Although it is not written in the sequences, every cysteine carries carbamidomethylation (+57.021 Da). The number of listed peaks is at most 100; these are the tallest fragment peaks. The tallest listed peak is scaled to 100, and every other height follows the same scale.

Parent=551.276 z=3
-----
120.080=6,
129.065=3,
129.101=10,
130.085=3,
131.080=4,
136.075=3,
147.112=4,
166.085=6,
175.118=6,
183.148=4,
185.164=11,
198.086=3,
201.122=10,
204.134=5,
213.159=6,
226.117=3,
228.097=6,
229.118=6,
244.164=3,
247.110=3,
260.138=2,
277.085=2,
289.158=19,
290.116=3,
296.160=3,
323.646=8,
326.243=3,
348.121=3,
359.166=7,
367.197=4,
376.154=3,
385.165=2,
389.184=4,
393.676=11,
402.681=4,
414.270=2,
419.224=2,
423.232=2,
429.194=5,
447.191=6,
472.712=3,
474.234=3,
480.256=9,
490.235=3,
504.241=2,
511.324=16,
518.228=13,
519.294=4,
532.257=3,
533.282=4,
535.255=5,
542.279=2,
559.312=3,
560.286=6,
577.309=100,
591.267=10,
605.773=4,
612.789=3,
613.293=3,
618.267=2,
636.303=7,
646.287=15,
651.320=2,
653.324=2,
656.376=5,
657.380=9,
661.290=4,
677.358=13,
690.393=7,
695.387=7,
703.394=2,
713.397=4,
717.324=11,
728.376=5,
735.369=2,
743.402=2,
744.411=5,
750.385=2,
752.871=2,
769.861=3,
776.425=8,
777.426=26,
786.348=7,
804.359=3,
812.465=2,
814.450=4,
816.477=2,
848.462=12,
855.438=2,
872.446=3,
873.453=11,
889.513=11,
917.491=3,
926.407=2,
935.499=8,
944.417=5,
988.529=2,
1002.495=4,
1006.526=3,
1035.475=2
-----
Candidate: VM(ox)EAAQASASLPGTFR
ID confidence: 0.99
Modified residues: oxidation on M2
Calculated mass: 1650.8036 Da
Protein match: Rhomboid-like protein 11 (KIW84_060966, A0A9D4W142)
Taxon: Pisum sativum
Measured neutral mass: 1650.806 Da
Explained peaks: 175.118: y1+ | 423.232: y3+ | 480.256: y4+ | 577.309: y5+ | 289.158: y5++ | 690.393: y6+ | 777.426: y7+ | 848.462: y8+ | 935.499: y9+ | 1006.526: y10+ | 247.110: b2+ | 376.154: b3+ | 447.191: b4+ | 518.228: b5+ | 646.287: b6+ | 717.324: b7+ | 804.359: b8+ | 560.286: y5-NH3+ | 917.491: y9-H2O+ | 988.529: y10-H2O+ | 653.324: b7-CH4SO+ | 786.348: b8-H2O+ | 944.417: b10-H2O+ | 490.235: a5+ | 201.122: int. SL | 277.085: int. M(ox)E | 348.121: int. M(ox)EA | 120.080: immonium F

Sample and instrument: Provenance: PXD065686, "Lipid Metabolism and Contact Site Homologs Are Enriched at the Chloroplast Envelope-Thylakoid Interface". The biological material was derived from Lathyrus oleraceus. Sample conditions: material: chloroplast membrane fraction; extract: sucrose gradient membrane fraction, in-gel tryptic digest. The proteins had been digested by trypsin. Data acquired on Orbitrap Eclipse.